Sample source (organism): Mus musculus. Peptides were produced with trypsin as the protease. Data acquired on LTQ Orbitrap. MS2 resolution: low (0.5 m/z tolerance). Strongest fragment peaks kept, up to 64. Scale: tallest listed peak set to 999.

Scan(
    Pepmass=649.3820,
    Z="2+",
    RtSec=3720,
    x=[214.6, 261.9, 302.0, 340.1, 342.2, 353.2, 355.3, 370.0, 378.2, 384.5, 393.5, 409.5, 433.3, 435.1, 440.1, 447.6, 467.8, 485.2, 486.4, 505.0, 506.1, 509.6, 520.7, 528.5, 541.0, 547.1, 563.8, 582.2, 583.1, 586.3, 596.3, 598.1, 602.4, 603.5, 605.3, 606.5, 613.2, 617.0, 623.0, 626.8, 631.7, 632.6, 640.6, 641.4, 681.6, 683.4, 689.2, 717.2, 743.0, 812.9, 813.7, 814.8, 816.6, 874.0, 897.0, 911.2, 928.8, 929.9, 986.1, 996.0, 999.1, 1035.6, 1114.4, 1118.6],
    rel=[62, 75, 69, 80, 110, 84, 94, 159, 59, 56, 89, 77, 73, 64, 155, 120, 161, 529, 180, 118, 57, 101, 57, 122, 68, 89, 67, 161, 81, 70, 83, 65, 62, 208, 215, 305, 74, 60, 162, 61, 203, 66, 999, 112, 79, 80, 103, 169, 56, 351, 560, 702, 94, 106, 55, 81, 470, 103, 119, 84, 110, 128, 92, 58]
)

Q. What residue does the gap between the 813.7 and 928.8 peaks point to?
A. Gap of 115.1 observed, consistent with residue mass 115.0 for aspartate (D).

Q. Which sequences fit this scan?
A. SPGQDPIPIVLR[Label:13C(6)] (confidence 0.99)

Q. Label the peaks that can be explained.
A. 342.2 a4; 353.2 b4-NH3; 370.0 b4; 393.5 y3; 485.2 b5; 486.4 b5 13C; 582.2 b6; 583.1 b6 13C; 586.3 y5-NH3; 603.5 y5; 640.6 precursor-H2O++; 813.7 y7; 928.8 y8; 929.9 y8 13C